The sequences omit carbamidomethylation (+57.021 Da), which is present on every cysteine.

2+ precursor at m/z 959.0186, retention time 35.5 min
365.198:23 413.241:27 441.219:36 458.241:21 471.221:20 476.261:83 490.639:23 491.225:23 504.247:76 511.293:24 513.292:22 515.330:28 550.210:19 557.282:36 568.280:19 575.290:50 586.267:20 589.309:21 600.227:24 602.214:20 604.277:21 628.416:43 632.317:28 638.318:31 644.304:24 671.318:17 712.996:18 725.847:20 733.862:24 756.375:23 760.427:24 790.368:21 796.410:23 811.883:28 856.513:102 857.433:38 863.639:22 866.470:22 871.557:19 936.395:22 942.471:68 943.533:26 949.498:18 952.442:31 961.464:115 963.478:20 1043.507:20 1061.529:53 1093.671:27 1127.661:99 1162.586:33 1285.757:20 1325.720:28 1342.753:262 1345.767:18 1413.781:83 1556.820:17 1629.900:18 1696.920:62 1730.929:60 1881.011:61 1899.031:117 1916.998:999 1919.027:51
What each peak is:
y4	515.330
y5	628.416
y7	856.513
y10	1127.661
y13	1342.753
y14	1413.781
y17	1730.929
b5	504.247
b6	575.290
b7	632.317
b9	790.368
b12	1061.529
y13-NH3	1325.720
b6-H2O	557.282
b8-H2O	671.318
b11-H2O	942.471
b12-H2O	1043.507
Call: SVGM(ox)IAGGTGITPMLQVIR
How sure: 90%
Also possible: -
Modifications: oxidation on M4; Formula: C82H145N23O25S2; Theoretical neutral mass: 1916.0223 Da; Precursor error: +0.2 ppm; Bond coverage: 8 of 18; Species: Homo sapiens; Order taken from the database: S1-V2, G3-I5, G8-T9, G10-T12, P13-M14, Q16-R19

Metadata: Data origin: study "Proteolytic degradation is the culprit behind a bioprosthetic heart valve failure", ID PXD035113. Source organism: Homo sapiens. Proteins were digested with trypsin. Acquisition instrument: maXis.